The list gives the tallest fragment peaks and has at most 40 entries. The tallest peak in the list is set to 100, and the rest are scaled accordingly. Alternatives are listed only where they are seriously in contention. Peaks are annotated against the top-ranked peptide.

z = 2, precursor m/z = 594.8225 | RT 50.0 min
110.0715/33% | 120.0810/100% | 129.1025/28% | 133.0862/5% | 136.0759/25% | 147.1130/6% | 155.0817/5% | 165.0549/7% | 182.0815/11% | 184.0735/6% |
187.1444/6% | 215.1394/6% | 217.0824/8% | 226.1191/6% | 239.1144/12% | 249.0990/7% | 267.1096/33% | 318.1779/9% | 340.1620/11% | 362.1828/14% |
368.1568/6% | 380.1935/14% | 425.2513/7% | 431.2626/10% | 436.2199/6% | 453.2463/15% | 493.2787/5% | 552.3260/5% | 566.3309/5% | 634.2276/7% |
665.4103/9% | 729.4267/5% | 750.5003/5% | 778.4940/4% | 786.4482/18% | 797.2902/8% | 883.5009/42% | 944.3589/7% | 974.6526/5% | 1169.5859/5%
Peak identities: 120.0810 -> imm(F) | 883.5009 -> y9 | 129.1025 -> y1-H2O | 786.4482 -> y8 | 453.2463 -> int. PGANI | 340.1620 -> int. PGAN | 431.2626 -> y4 | 318.1779 -> y3 | 226.1191 -> int. PGA | 147.1130 -> y1 | 729.4267 -> y7 | 566.3309 -> int. PGANII
Possible sequences: {"ASFPGANIIGNK": "secure, 99%"}
PTMs: none
Formula: C53H85N15O16
Theoretical neutral mass: 1187.6299 Da
Mass error: +0.5 ppm
Matched intensity: 49%
Bonds covered: 6 of 11
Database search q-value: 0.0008
From protein: Glucocorticoid receptor (NR3C1, P04150)
Protein's organism: Homo sapiens
Order not fixed by the main ion series: A1-F3, A6-I8, G10-N11

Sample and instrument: The sample under study is from Homo sapiens. Experimental condition: material: lung tumor tissue; clinical group: non-small cell lung carcinoma; extract: MHC class I immunoprecipitation (W6/32), eluted peptides. There was no protease digestion in this experiment. Measurements were performed with orbitrap as the instrument.